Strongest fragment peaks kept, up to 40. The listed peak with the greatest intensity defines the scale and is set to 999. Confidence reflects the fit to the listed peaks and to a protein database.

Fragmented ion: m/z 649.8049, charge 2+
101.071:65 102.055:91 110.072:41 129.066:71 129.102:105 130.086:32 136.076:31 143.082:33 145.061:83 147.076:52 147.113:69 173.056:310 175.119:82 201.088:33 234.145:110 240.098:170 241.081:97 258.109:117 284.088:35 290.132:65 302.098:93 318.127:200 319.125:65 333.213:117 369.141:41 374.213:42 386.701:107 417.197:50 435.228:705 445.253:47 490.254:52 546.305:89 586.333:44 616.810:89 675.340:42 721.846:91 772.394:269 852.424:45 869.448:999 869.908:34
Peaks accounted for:
Q immonium 101.071
E immonium 102.055
int AA 143.082
a1 145.061
b1 173.056
y1 175.119
int EQ-H2O 240.098
int EQ 258.109
b2-H2O 284.088
b2 302.098
y3 374.213
y7^2 386.701
y8^2 435.228
y4 445.253
y9-H2O^2 490.254
y5 546.305
y6 675.340
y7 772.394
y8-NH3 852.424
y8 869.448
Sequences that fit:
1. [Carbamyl]-EEQPPETAAQR | 0.99
PTMs: carbamylation on the N-terminus | Formula: C52H83N17O22 | Error: +4.1 ppm | Bonds covered: 9 of 10 | Species: Homo sapiens | Measured neutral mass: 1297.595 Da

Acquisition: Material from Homo sapiens was analysed. Experimental condition: material: cell line; strain: SNU119. Method used for fragmentation: HCD.